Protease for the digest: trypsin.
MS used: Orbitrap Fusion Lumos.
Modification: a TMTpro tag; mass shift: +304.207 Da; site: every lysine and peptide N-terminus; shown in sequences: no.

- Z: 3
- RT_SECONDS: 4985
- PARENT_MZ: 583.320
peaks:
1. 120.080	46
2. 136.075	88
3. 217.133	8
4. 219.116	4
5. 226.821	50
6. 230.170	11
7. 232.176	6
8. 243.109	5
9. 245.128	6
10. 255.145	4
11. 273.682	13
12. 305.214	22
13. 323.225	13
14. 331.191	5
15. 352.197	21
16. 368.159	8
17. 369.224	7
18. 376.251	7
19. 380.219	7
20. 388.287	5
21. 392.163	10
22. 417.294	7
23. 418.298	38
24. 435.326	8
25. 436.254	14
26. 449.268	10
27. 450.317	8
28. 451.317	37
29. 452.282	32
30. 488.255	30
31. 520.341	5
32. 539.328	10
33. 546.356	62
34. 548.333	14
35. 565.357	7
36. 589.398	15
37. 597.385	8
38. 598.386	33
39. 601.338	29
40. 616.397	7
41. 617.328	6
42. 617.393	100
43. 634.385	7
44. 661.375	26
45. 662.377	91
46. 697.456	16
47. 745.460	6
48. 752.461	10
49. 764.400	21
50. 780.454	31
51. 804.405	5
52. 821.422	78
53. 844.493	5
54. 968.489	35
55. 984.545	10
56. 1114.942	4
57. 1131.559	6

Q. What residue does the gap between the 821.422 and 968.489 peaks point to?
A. Taking the difference yields 147.067, in agreement with phenylalanine (F), residue mass 147.068.

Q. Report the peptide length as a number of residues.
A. The peptide has 12 residues.

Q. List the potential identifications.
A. LQAYFGYLNQAR
Conf.: near certain, 99%

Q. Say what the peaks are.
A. [(120.080, "imm. F"), (136.075, "imm. Y"), (243.109, "internal-NQ"), (305.214, "cleaved tag"), (368.159, "internal-YFG"), (418.298, "b1"), (488.255, "y4"), (546.356, "b2"), (589.398, "a3"), (601.338, "y5"), (617.393, "b3"), (752.461, "a4"), (764.400, "y6"), (780.454, "b4"), (804.405, "y7-NH3"), (821.422, "y7"), (968.489, "y8"), (984.545, "b6"), (1131.559, "y9")]

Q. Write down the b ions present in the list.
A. b1, b2, b3, b4 and b6.

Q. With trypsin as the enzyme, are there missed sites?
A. No.

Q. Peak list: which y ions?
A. y4, y5, y6, y7, y8 and y9.